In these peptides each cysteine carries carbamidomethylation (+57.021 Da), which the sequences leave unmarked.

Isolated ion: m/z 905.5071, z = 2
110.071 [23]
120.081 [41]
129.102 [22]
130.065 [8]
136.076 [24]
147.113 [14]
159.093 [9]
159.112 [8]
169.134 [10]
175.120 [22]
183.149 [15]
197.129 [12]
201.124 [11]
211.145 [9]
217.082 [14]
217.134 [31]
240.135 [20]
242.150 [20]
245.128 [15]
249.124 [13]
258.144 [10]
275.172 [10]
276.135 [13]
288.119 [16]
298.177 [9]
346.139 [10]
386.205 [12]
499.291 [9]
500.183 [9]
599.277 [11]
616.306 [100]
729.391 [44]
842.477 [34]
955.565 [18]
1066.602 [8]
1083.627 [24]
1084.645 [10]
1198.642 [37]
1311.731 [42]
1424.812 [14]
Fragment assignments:
y1 +R: 175.120
y5: 616.306
y6 +L: 729.391
y7 +L: 842.477
y8 +L: 955.565
y9 +Q: 1083.627
y10 +D: 1198.642
y11 +L: 1311.731
y12 +I: 1424.812
b3 +GSL: 258.144
b4 +Q: 386.205
b5 +I: 499.291
y2-NH3: 245.128
y5-NH3: 599.277
y9-NH3: 1066.602
b3-H2O: 240.135
int LP-CO: 183.149
int SL: 201.124
int LP: 211.145
int LQ: 242.150
Best match: GSLQILDQLLLPEQSR [almost certain]
Chemical formula: C79H136N22O26; Calculated mass: 1808.9996 Da; Explained intensity: 61%; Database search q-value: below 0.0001; Precursor neutral mass: 1809.000 Da; Residues whose order the peaks leave open: G1-L3, P12-S15

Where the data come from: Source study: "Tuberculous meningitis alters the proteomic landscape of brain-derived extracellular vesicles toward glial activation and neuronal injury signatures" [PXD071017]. The sample comes from Oryctolagus cuniculus. Conditions of this sample: material: brain-derived extracellular vesicles. Enzyme used for proteolysis: trypsin. The instrument in this experiment was Orbitrap Exploris 240.